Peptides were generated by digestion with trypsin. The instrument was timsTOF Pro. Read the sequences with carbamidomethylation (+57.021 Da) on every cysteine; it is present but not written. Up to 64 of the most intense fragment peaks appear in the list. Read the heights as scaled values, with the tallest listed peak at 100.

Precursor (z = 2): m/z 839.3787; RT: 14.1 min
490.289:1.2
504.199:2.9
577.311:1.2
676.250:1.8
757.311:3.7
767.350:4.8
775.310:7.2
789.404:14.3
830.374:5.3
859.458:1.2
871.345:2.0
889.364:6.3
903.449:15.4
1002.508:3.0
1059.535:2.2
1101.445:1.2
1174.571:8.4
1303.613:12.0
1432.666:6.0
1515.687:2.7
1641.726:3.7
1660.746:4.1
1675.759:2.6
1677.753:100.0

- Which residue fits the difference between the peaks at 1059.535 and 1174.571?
  Measured gap 115.036 versus residue mass 115.027: a match to asparagine (N) with deamidation.

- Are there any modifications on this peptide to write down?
  Yes, the peptide bears deamidation on N6.

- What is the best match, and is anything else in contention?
  GSTEEN[Deamidated]GVNPDSTLEK
Match confidence: very strong, 99%

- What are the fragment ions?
  490.289,y4
577.311,y5
789.404,y7
903.449,y8
1002.508,y9
1059.535,y10
1174.571,y11
1303.613,y12
1432.666,y13
767.350,y14²⁺
504.199,b5
676.250,b7
775.310,b8
889.364,b9
1101.445,b11
1515.687,y14-H2O
757.311,b8-H2O
871.345,b9-H2O
830.374,p-H2O²⁺
1677.753,p

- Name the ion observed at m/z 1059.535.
  m/z 1059.535 is labelled y10, which refers to the last 10 residues (GVNPDSTLEK), charge 1+.

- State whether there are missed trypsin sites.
  No site was missed.

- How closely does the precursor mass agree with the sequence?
  We calculate m/z 839.3761, so the error is +3.1 ppm.